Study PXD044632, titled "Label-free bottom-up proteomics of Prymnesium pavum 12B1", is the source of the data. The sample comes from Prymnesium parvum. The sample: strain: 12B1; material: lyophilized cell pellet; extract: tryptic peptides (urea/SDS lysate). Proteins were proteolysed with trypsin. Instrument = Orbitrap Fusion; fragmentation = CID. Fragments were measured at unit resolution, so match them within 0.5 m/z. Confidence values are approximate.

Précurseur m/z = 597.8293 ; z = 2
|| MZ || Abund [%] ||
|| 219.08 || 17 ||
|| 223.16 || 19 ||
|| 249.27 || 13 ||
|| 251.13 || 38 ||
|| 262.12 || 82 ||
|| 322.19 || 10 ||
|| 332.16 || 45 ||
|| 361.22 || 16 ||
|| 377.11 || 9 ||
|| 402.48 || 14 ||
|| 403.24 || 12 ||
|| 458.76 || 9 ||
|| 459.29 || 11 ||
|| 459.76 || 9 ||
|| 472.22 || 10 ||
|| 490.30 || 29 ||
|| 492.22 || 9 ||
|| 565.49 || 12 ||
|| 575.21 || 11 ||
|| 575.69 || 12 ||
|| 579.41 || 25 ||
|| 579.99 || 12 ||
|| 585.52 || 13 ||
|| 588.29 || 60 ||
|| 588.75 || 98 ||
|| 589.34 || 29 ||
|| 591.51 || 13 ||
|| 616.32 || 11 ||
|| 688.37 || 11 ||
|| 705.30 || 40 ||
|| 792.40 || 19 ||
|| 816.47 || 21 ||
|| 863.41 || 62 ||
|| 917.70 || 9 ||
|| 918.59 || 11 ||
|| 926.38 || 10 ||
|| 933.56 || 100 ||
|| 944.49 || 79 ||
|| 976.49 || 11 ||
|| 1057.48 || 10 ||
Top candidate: HLQNLVLDSR, probability 0.99
Modifications: none
Elemental formula: C51H87N17O16
Theoretical neutral mass: 1193.6517 Da
Precursor error: -6.4 ppm
Intensity explained: 55%
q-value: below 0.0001
From protein: DNA-directed RNA polymerases I, II, and III subunit RPABC3 (AB1Y20_009251, A0AB34K555)
Position in protein: 126-135
Species: Prymnesium parvum
Neutral mass: 1193.644 Da
Peak annotations:
b_8	933.56
precursor-H2O 2+	588.75
y_2	262.12
y_8	944.49
b_6	705.30
b_2	251.13
y_4	490.30
y_7	816.47
a_2	223.16
b_3-H2O	361.22
b_6-NH3	688.37
y_9	1057.48
y_4-H2O	472.22
y_3	377.11